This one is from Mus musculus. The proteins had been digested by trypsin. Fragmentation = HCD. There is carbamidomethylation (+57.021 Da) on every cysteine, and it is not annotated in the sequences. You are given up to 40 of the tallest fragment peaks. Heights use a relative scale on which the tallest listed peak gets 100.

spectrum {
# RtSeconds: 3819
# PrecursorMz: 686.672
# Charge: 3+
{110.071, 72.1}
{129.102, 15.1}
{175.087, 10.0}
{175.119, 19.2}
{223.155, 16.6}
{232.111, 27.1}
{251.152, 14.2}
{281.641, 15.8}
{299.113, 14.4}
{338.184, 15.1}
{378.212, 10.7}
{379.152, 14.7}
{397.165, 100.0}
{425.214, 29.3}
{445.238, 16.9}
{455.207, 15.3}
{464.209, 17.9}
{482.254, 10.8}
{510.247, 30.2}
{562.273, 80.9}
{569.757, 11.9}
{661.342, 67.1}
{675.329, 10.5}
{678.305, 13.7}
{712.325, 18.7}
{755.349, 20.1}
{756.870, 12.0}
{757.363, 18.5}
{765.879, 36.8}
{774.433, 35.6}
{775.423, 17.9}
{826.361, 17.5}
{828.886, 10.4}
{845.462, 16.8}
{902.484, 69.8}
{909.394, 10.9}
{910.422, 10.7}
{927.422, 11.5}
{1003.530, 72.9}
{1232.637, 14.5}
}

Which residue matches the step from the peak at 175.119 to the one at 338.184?
Here the gap is 163.065, a match for tyrosine (Y) with its residue mass of 163.063.

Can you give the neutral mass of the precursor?
Result 2056.994 Da; calc: (m/z − 1.00728) × 3.

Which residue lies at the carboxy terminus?
Arginine, symbol R.

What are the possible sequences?
CVHIW[Oxidation]NTQTGALVHSYR - fairly confident, 90%

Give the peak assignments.
110.071: Imm-H
175.119: y1+
223.155: HI-CO internal
232.111: a2+
251.152: HI internal
281.641: y4++
338.184: y2+
379.152: b3-H2O+
397.165: b3+
425.214: y3+
455.207: b7-H2O++
464.209: b7++
482.254: a4+
510.247: b4+
562.273: y4+
569.757: b9-H2O++
661.342: y5+
712.325: b5+
765.879: y13-H2O++
774.433: y6+
826.361: b6+
845.462: y7+
902.484: y8+
909.394: b7-H2O+
927.422: b7+
1003.530: y9+
1232.637: y11+

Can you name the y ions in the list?
y1, y2, y3, y4, y5, y6, y7, y8, y9 and y11.

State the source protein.
F-box-like/WD repeat-containing protein TBL1XR1 (Tbl1xr1, Q8BHJ5), residues 465 to 481.